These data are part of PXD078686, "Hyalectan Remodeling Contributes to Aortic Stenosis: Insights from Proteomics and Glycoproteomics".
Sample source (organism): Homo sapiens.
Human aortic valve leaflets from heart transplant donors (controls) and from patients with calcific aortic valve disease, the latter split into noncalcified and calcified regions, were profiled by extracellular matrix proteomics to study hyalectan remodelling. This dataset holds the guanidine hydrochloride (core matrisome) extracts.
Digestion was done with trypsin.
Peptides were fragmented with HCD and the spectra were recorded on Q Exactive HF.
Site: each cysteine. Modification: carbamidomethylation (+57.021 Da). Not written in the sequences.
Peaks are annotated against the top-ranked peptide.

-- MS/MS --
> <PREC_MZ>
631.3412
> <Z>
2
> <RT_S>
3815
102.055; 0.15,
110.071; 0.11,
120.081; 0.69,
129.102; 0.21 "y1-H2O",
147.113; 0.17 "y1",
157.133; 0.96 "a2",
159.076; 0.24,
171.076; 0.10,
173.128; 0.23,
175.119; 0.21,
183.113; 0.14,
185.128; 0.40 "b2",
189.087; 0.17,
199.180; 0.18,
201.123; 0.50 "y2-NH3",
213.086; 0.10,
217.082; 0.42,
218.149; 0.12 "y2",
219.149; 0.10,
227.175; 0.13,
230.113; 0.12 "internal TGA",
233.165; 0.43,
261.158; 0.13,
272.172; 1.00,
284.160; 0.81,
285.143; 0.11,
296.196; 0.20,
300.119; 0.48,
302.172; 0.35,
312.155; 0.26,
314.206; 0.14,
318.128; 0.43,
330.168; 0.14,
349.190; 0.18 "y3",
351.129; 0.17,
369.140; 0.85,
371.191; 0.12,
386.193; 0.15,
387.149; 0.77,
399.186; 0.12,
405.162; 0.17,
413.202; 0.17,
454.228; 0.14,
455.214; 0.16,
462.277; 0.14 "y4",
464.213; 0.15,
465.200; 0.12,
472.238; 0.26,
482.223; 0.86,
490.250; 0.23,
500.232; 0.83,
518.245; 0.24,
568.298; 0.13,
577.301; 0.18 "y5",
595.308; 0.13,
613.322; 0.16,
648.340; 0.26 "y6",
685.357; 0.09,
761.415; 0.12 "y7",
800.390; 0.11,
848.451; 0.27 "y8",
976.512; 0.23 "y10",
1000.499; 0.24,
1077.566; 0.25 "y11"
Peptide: AITGASLADIMAK
ID confidence: good
Elemental formula: C54H96N14O18S | Precursor error: -5.5 ppm | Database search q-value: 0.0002 | Organism: Homo sapiens | Order not shown by the fragments: A1-I2, G4-A5